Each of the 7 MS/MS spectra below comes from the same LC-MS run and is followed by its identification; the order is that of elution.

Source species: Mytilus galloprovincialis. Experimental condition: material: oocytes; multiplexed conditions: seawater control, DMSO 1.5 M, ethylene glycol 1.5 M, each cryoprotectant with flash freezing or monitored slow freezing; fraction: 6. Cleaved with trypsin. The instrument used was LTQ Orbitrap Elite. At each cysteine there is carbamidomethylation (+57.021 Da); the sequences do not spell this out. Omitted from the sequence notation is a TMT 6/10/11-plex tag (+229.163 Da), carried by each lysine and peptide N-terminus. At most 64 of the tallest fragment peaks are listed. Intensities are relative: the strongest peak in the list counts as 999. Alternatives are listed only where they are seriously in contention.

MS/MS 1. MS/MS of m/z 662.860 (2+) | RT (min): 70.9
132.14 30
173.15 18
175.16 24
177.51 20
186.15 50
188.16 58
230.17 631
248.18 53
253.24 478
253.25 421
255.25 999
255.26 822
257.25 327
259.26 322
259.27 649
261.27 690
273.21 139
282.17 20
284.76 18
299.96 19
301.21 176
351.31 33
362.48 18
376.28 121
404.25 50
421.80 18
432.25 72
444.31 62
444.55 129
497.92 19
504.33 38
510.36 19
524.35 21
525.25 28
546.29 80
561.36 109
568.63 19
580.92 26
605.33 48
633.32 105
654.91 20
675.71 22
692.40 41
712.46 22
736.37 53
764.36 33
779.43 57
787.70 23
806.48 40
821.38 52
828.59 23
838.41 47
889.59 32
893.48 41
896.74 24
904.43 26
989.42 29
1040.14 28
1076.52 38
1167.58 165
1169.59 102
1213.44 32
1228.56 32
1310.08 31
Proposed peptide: AMNSMGQK [probable, 90%]
Modifications: only the fixed ones
Elemental formula: C49[13C]8H99N13[15N]2O16S2
Matched intensity: 23%
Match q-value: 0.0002
Ions assigned:
132.14 30 none
173.15 18 none
175.16 24 none
177.51 20 none
186.15 50 none
188.16 58 none
230.17 631 intact tag
248.18 53 none
253.24 478 none
253.25 421 none
255.25 999 none
255.26 822 none
257.25 327 none
259.26 322 none
259.27 649 none
261.27 690 none
273.21 139 a1+
282.17 20 none
284.76 18 none
299.96 19 none
301.21 176 b1+
351.31 33 none
362.48 18 none
376.28 121 y1+
404.25 50 a2+
421.80 18 none
432.25 72 b2+
444.31 62 none
444.55 129 none
497.92 19 none
504.33 38 y2+
510.36 19 none
524.35 21 none
525.25 28 none
546.29 80 b3+
561.36 109 y3+
568.63 19 none
580.92 26 none
605.33 48 a4+
633.32 105 b4+
654.91 20 none
675.71 22 none
692.40 41 y4+
712.46 22 none
736.37 53 a5+
764.36 33 b5+
779.43 57 y5+
787.70 23 none
806.48 40 none
821.38 52 b6+
828.59 23 none
838.41 47 none
889.59 32 none
893.48 41 y6+
896.74 24 none
904.43 26 none
989.42 29 none
1040.14 28 none
1076.52 38 none
1167.58 165 none
1169.59 102 none
1213.44 32 none
1228.56 32 none
1310.08 31 none

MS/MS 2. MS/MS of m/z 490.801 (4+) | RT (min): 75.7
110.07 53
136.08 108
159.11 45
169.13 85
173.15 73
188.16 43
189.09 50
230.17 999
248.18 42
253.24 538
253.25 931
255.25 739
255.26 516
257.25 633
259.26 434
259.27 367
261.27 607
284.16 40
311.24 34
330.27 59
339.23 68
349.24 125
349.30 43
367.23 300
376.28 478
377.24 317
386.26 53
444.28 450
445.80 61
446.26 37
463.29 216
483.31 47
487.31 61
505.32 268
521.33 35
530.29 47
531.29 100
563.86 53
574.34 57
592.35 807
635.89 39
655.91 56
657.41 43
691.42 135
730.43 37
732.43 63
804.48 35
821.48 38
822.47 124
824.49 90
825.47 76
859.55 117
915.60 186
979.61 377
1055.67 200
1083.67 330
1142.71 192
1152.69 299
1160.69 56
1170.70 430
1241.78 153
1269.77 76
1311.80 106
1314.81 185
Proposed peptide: HYKPVSVVSEK [confident, 99%]
Modifications: only the fixed ones
Elemental formula: C82[13C]12H153N18[15N]3O23
Matched intensity: 42%
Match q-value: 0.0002
Ions assigned:
110.07 53 immonium H
136.08 108 immonium Y
159.11 45 none
169.13 85 none
173.15 73 none
188.16 43 none
189.09 50 none
230.17 999 intact tag
248.18 42 none
253.24 538 none
253.25 931 none
255.25 739 none
255.26 516 none
257.25 633 none
259.26 434 none
259.27 367 none
261.27 607 none
284.16 40 int PVS
311.24 34 none
330.27 59 none
339.23 68 a1+
349.24 125 none
349.30 43 none
367.23 300 b1+
376.28 478 y1+
377.24 317 none
386.26 53 none
444.28 450 b3++
445.80 61 none
446.26 37 none
463.29 216 none
483.31 47 none
487.31 61 y2-H2O+
505.32 268 y2+
521.33 35 none
530.29 47 b2+
531.29 100 none
563.86 53 none
574.34 57 y3-H2O+
592.35 807 y3+
635.89 39 none
655.91 56 none
657.41 43 none
691.42 135 y4+
730.43 37 none
732.43 63 none
804.48 35 none
821.48 38 none
822.47 124 none
824.49 90 none
825.47 76 none
859.55 117 a3+
915.60 186 none
979.61 377 none
1055.67 200 a5+
1083.67 330 b5+
1142.71 192 a6+
1152.69 299 b6-H2O+
1160.69 56 none
1170.70 430 b6+
1241.78 153 a7+
1269.77 76 b7+
1311.80 106 none
1314.81 185 none

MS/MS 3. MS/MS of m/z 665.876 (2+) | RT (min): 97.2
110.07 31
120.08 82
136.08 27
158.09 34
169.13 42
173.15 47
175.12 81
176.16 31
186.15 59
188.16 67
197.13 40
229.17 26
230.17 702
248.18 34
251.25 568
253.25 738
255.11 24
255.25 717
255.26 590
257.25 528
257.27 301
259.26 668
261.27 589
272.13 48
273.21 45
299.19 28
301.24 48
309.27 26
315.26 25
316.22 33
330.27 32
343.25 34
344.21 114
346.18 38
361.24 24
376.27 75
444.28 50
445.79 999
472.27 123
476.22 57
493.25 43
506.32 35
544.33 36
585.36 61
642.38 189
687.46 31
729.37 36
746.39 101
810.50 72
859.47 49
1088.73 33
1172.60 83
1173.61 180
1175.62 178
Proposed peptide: NQLGPVFGNR [probable, 90%]
Modifications: only the fixed ones
Elemental formula: C56[13C]4H96N17[15N]O16
Matched intensity: 21%
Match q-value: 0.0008
Ions assigned:
110.07 31 none
120.08 82 immonium F
136.08 27 none
158.09 34 y1-NH3+
169.13 42 none
173.15 47 none
175.12 81 y1+
176.16 31 none
186.15 59 none
188.16 67 none
197.13 40 none
229.17 26 none
230.17 702 intact tag
248.18 34 none
251.25 568 none
253.25 738 none
255.11 24 none
255.25 717 none
255.26 590 none
257.25 528 none
257.27 301 none
259.26 668 none
261.27 589 none
272.13 48 y2-NH3+
273.21 45 none
299.19 28 none
301.24 48 none
309.27 26 none
315.26 25 none
316.22 33 a1+
330.27 32 none
343.25 34 none
344.21 114 b1+
346.18 38 y3+
361.24 24 none
376.27 75 none
444.28 50 a2+
445.79 999 none
472.27 123 b2+
476.22 57 y4-NH3+
493.25 43 y4+
506.32 35 none
544.33 36 none
585.36 61 b3+
642.38 189 b4+
687.46 31 none
729.37 36 y7-NH3+
746.39 101 y7+
810.50 72 none
859.47 49 y8+
1088.73 33 none
1172.60 83 none
1173.61 180 none
1175.62 178 none

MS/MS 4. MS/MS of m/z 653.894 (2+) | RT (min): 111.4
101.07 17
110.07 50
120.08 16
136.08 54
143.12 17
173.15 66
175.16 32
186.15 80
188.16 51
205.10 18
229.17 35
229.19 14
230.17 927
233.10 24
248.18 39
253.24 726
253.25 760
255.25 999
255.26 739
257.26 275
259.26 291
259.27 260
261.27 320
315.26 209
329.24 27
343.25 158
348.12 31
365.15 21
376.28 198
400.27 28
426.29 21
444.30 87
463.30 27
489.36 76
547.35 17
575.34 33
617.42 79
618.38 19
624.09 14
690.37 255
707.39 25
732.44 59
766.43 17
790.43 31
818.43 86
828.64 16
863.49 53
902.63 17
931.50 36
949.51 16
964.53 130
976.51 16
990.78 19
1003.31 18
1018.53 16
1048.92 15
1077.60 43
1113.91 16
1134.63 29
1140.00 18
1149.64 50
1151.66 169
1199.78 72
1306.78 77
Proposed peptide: ITMDQLK [confident, 99%]
Modifications: only the fixed ones
Elemental formula: C52[13C]8H105N11[15N]2O16S
Matched intensity: 30%
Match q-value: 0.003
Ions assigned:
101.07 17 immonium Q
110.07 50 none
120.08 16 none
136.08 54 none
143.12 17 none
173.15 66 none
175.16 32 none
186.15 80 none
188.16 51 none
205.10 18 none
229.17 35 none
229.19 14 none
230.17 927 intact tag
233.10 24 none
248.18 39 none
253.24 726 none
253.25 760 none
255.25 999 none
255.26 739 none
257.26 275 none
259.26 291 none
259.27 260 none
261.27 320 none
315.26 209 a1+
329.24 27 none
343.25 158 b1+
348.12 31 none
365.15 21 none
376.28 198 y1+
400.27 28 none
426.29 21 b2-H2O+
444.30 87 b2+
463.30 27 none
489.36 76 y2+
547.35 17 a3+
575.34 33 b3+
617.42 79 y3+
618.38 19 none
624.09 14 none
690.37 255 b4+
707.39 25 none
732.44 59 y4+
766.43 17 none
790.43 31 none
818.43 86 b5+
828.64 16 none
863.49 53 y5+
902.63 17 none
931.50 36 none
949.51 16 none
964.53 130 y6+
976.51 16 none
990.78 19 none
1003.31 18 none
1018.53 16 none
1048.92 15 none
1077.60 43 none
1113.91 16 none
1134.63 29 none
1140.00 18 none
1149.64 50 none
1151.66 169 none
1199.78 72 none
1306.78 77 prec+

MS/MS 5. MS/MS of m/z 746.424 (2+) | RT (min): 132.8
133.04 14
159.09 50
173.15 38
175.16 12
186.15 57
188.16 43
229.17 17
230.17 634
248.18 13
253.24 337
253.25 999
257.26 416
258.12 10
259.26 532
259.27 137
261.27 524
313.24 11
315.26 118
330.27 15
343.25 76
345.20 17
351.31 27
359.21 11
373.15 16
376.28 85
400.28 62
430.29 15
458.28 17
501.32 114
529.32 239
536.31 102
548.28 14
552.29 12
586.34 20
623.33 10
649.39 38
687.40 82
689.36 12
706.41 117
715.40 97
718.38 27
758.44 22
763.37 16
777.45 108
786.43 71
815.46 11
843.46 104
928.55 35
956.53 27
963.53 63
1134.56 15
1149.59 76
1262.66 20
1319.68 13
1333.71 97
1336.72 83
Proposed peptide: LGEWAGLCK [confident, 99%]
Modifications: only the fixed ones
Elemental formula: C62[13C]8H112N14[15N]2O17S
Matched intensity: 40%
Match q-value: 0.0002
Ions assigned:
133.04 14 immonium C(cam)
159.09 50 immonium W
173.15 38 none
175.16 12 none
186.15 57 none
188.16 43 none
229.17 17 none
230.17 634 intact tag
248.18 13 none
253.24 337 none
253.25 999 none
257.26 416 none
258.12 10 none
259.26 532 none
259.27 137 none
261.27 524 none
313.24 11 none
315.26 118 a1+
330.27 15 none
343.25 76 b1+
345.20 17 y4-NH3++
351.31 27 none
359.21 11 none
373.15 16 int GEW
376.28 85 y1+
400.28 62 b2+
430.29 15 none
458.28 17 none
501.32 114 a3+
529.32 239 b3+
536.31 102 y2+
548.28 14 none
552.29 12 none
586.34 20 none
623.33 10 none
649.39 38 y3+
687.40 82 a4+
689.36 12 none
706.41 117 y4+
715.40 97 b4+
718.38 27 none
758.44 22 a5+
763.37 16 none
777.45 108 y5+
786.43 71 b5+
815.46 11 a6+
843.46 104 b6+
928.55 35 a7+
956.53 27 b7+
963.53 63 y6+
1134.56 15 none
1149.59 76 y8+
1262.66 20 none
1319.68 13 none
1333.71 97 none
1336.72 83 none

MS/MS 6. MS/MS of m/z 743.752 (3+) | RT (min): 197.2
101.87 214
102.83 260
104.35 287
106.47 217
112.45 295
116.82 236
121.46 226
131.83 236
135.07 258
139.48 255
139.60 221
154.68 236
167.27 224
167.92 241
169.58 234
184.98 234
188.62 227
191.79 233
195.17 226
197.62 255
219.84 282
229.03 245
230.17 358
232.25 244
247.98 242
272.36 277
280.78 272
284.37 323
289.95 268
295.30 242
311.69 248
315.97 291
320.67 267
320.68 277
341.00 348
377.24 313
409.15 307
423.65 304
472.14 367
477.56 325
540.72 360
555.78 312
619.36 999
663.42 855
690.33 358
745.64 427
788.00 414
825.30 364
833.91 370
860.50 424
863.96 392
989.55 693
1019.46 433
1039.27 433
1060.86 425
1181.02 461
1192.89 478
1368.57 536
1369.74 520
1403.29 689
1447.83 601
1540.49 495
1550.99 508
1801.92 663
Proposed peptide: FIEIQEAYETLSSIK [probable, 90%]
Modifications: only the fixed ones
Elemental formula: C97[13C]8H167N19[15N]2O31
Matched intensity: 18%
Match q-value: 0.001
Ions assigned:
101.87 214 none
102.83 260 none
104.35 287 none
106.47 217 none
112.45 295 none
116.82 236 none
121.46 226 none
131.83 236 none
135.07 258 none
139.48 255 none
139.60 221 none
154.68 236 none
167.27 224 none
167.92 241 none
169.58 234 none
184.98 234 none
188.62 227 none
191.79 233 none
195.17 226 none
197.62 255 none
219.84 282 none
229.03 245 none
230.17 358 intact tag
232.25 244 none
247.98 242 none
272.36 277 none
280.78 272 none
284.37 323 none
289.95 268 none
295.30 242 none
311.69 248 none
315.97 291 none
320.67 267 none
320.68 277 none
341.00 348 none
377.24 313 b1+
409.15 307 none
423.65 304 none
472.14 367 none
477.56 325 none
540.72 360 none
555.78 312 none
619.36 999 b3+
663.42 855 y4+
690.33 358 none
745.64 427 none
788.00 414 none
825.30 364 none
833.91 370 none
860.50 424 b5+
863.96 392 none
989.55 693 b6+
1019.46 433 none
1039.27 433 none
1060.86 425 none
1181.02 461 none
1192.89 478 none
1368.57 536 none
1369.74 520 y10+
1403.29 689 none
1447.83 601 none
1540.49 495 none
1550.99 508 none
1801.92 663 none

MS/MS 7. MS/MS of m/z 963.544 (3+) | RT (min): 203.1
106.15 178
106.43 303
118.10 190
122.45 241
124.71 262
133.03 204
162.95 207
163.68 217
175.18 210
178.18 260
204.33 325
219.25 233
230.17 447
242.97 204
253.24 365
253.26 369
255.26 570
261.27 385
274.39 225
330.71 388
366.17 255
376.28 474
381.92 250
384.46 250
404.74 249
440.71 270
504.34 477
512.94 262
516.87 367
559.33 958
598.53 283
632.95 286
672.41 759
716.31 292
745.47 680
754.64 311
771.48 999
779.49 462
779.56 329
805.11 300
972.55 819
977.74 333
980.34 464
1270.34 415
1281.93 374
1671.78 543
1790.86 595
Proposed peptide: DLTIVSNNAGVDDFGLGLLLQQK [probable, 90%]
Modifications: only the fixed ones
Elemental formula: C123[13C]8H216N30[15N]2O40
Matched intensity: 31%
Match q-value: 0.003
Ions assigned:
106.15 178 none
106.43 303 none
118.10 190 none
122.45 241 none
124.71 262 none
133.03 204 none
162.95 207 none
163.68 217 none
175.18 210 none
178.18 260 none
204.33 325 none
219.25 233 none
230.17 447 intact tag
242.97 204 none
253.24 365 none
253.26 369 none
255.26 570 none
261.27 385 none
274.39 225 none
330.71 388 none
366.17 255 none
376.28 474 y1+
381.92 250 none
384.46 250 none
404.74 249 none
440.71 270 none
504.34 477 y2+
512.94 262 none
516.87 367 none
559.33 958 b3+
598.53 283 none
632.95 286 none
672.41 759 b4+
716.31 292 none
745.47 680 y4+
754.64 311 none
771.48 999 b5+
779.49 462 none
779.56 329 none
805.11 300 none
972.55 819 b7+
977.74 333 none
980.34 464 none
1270.34 415 none
1281.93 374 none
1671.78 543 none
1790.86 595 none